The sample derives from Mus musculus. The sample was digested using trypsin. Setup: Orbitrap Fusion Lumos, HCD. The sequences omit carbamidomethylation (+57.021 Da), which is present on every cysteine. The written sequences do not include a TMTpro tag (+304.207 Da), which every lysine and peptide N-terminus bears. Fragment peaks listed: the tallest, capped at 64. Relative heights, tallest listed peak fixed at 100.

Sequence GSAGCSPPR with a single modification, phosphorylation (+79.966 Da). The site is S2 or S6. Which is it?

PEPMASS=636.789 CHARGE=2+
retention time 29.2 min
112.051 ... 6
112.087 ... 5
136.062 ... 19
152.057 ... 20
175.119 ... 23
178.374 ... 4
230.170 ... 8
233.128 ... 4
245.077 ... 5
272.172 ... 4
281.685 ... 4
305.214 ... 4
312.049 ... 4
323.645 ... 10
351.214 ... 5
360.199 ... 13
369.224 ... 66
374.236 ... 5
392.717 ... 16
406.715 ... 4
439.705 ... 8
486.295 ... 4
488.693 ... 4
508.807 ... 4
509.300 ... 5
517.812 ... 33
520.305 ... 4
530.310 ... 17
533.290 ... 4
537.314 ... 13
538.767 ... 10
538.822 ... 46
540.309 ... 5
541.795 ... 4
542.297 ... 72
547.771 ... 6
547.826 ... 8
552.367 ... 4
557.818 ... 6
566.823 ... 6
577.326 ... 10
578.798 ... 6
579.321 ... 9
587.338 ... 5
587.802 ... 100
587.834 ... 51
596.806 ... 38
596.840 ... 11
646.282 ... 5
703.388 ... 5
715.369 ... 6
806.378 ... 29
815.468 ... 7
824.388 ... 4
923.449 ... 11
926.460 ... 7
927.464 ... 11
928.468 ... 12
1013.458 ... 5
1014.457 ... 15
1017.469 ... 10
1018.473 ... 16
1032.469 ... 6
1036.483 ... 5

The ion evidence from b3 at 520.305 and b4 at 577.326 matches a modified S6 and not a modification on S2. The site of modification is S6; the peptide is GSAGCS[+79.9663]PPR.

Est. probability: 0.99
Interpreted peaks: 175.119 is y1, 272.172 is y2, 369.224 is y3, 520.305 is b3, 577.326 is b4, 351.214 is y3-H2O, 806.378 is b6-H3PO4, 587.802 is precursor-H3PO4 2+, 112.087 is immonium R-NH3, 305.214 is intact tag